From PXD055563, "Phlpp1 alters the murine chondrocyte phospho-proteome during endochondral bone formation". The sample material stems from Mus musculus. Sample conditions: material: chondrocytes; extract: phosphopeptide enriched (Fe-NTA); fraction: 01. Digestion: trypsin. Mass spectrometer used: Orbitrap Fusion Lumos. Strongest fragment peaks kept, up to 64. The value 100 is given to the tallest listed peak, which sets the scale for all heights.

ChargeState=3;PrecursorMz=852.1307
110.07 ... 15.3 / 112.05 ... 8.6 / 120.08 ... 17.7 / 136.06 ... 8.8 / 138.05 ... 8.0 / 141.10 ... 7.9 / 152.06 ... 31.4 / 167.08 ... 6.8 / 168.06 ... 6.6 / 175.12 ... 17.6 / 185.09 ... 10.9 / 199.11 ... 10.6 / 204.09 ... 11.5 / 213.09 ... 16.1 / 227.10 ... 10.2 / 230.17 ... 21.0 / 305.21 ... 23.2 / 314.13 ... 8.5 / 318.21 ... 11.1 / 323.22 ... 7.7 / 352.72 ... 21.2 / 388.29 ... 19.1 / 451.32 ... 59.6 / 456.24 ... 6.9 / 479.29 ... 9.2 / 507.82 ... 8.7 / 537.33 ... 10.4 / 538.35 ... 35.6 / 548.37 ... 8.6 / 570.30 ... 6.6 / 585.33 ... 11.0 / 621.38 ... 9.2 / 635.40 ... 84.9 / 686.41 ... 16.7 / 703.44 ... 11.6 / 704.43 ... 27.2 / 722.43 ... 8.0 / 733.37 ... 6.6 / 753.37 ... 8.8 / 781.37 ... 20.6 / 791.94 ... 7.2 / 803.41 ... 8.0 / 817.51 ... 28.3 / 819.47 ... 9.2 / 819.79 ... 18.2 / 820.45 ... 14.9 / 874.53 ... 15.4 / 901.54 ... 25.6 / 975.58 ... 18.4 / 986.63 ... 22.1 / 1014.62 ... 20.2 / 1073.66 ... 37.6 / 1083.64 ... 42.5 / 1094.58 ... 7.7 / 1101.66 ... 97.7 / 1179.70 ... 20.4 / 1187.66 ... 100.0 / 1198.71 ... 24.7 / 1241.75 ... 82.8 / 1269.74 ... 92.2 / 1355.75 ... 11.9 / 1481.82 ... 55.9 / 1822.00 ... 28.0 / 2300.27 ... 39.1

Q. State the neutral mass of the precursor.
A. 2553.370 Da, calculated as (m/z − 1.00728) × 3.

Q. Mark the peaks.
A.
451.32  y1 +K(+304.21)
538.35  y2 +S
635.40  y3 +P
318.21  y3^2
703.44  b3 +(+304.21)-REL
901.54  b5 +PT
1014.62  b6 +L
507.82  b6^2
1101.66  b7 +S
1198.71  b8 +P
1269.74  b9 +A
1481.82  b11 +PD
791.94  b12^2 +T
820.45  b13^2 +G
704.43  y4-H3PO4
352.72  y4-H3PO4^2
817.51  y5-H3PO4
874.53  y6-H3PO4
975.58  y7-H3PO4
1187.66  y9-H3PO4
1355.75  y11-H3PO4
686.41  b3-NH3
1083.64  b7-H2O
1822.00  b15-H3PO4
986.63  a6
1073.66  a7
1241.75  a9
819.47  prec-H3PO4^3
167.08  internal SP-H2O
185.09  internal SP
199.11  internal PT
213.09  internal PD
314.13  internal PDT
305.21  cleaved tag

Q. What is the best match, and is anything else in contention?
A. (+304.21)-RELPTLSPAPDTGLS(+79.97)PSK(+304.21) (confidence 99%)

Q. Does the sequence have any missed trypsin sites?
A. Uncut after R1; total 1.

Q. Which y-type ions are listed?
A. y1, y2 and y3.

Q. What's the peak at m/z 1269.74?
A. m/z 1269.74 is assigned as b9, that is, the first 9 residues (RELPTLSPA), charge 1+.